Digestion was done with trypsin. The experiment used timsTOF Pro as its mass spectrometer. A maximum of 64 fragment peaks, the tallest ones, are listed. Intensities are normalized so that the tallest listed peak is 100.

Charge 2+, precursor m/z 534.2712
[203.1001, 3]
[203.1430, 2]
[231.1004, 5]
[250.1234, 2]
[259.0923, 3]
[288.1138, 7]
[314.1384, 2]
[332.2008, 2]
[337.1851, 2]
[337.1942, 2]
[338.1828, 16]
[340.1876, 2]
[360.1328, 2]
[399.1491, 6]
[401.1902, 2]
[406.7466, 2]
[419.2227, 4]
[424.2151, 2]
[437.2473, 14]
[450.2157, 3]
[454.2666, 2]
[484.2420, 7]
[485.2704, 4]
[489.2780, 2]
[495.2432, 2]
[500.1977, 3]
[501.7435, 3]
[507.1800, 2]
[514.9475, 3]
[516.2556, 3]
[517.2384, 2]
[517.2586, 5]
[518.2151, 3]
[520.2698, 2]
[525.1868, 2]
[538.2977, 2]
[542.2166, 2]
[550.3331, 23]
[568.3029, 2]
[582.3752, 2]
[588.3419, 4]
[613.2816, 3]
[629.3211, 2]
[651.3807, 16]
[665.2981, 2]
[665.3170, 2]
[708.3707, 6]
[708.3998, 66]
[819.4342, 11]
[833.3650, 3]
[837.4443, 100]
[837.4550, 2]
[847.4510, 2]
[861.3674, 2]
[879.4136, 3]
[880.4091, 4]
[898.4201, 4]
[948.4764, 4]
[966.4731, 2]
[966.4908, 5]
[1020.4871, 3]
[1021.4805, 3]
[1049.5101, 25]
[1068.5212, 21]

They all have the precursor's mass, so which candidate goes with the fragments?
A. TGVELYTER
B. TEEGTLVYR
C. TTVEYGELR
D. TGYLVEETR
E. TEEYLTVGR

Answer: B

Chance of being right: 99%
Ions assigned: 338.1828 -> y2 +YR, 437.2473 -> y3 +V, 550.3331 -> y4 +L, 651.3807 -> y5 +T, 708.3998 -> y6 +G, 837.4443 -> y7 +E, 419.2227 -> y7²⁺, 966.4908 -> y8 +E, 231.1004 -> b2 +TE, 518.2151 -> b5 +EGT, 819.4342 -> y7-H2O, 948.4764 -> y8-H2O, 399.1491 -> b4-H2O, 500.1977 -> b5-H2O, 613.2816 -> b6-H2O, 203.1001 -> a2, 259.0923 -> internal EE